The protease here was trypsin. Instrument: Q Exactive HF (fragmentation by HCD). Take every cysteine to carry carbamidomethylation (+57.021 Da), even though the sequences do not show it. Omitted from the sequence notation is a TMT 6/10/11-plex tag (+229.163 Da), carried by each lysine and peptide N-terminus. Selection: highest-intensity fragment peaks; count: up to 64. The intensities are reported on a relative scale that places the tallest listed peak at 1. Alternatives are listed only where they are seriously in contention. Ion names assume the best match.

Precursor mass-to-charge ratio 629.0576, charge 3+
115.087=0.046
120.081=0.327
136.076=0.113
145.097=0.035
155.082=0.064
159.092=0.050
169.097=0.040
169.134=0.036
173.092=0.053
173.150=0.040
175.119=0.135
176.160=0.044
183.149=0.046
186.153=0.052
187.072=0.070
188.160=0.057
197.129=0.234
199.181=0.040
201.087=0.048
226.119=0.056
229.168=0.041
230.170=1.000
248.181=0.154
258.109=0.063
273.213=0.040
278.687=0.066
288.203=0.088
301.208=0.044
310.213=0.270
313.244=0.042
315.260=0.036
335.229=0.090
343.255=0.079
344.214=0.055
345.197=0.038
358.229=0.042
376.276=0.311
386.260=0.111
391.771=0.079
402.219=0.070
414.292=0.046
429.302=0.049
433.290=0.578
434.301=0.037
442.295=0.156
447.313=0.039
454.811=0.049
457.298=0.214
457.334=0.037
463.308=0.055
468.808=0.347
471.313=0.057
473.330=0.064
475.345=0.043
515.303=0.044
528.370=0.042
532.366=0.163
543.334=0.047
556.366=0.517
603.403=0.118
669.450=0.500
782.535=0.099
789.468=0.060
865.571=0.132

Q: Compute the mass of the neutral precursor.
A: First m/z − 1.00728, then × 3: 1884.151 Da.

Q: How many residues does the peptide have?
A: 15 residues in total.

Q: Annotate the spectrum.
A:
y3 +VKG: 532.366
y4 +A: 603.403
y6 +GE: 789.468
b1 +N: 344.214
b2 +I: 457.298
b3 +V: 556.366
b4 +L: 669.450
b5 +L: 782.535
b6-H2O: 865.571
a2: 429.302
a3: 528.370
int AGE: 258.109
cleaved tag: 230.170

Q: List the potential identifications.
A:
#1 NIVLLTAAAGEAVKG (near certain)